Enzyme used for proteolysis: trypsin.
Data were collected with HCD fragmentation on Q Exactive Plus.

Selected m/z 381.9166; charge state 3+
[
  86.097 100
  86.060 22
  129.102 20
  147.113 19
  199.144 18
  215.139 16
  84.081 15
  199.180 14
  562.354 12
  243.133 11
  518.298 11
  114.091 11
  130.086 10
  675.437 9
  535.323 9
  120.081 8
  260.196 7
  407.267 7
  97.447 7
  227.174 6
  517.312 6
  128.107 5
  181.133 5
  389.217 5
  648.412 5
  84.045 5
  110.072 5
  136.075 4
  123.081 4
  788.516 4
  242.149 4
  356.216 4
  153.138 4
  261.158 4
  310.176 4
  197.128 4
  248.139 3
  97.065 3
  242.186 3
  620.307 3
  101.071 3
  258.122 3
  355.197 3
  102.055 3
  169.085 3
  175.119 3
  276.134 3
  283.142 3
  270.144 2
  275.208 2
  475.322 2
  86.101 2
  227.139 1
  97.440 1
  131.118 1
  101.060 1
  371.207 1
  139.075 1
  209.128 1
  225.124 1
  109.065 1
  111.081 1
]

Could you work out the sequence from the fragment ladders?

The precursor at m/z 381.9166, charge 3+, has a neutral mass of 1142.728 Da.

y ladder as read from the C-terminus, with water plus a proton (19.018) as the base:
y1 147.113: +128.095 = K
y2 275.208: +128.095 = K
y4 475.322: +200.114 = a gap consistent with L/I + S, or T + V
y5 562.354: +87.032 = S
y6 675.437: +113.083 = L/I
y7 788.516: +113.079 = L/I
Going from the last y ion to the whole peptide (MH+): 355.22 = a gap of unknown composition

Start at 1.007 (a proton) and follow the b series from the N-terminus:
b2 227.174: +226.167 = tentatively L/I + L/I
b3 356.216: +129.042 = E

That gives <226.167>ELLS<200.114>KK; these steps do not settle the rest. Any L could be I.

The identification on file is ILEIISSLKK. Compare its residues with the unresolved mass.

226.167: IL, 226.168 by calculation
200.114: SL, 200.116 by calculation
The peptide's calculated mass is 1142.727 Da.

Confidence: 99%
Fragment assignments:
  84.045 imm. E-H2O
  84.081 imm. K-NH3
  86.097 imm. L/I
  102.055 imm. E
  129.102 y(1)-H2O+
  130.086 y(1)-NH3+
  147.113 y(1)+
  199.180 a(2)+
  227.174 b(2)+
  275.208 y(2)+
  356.216 b(3)+
  475.322 y(4)+
  562.354 y(5)+
  675.437 y(6)+
  788.516 y(7)+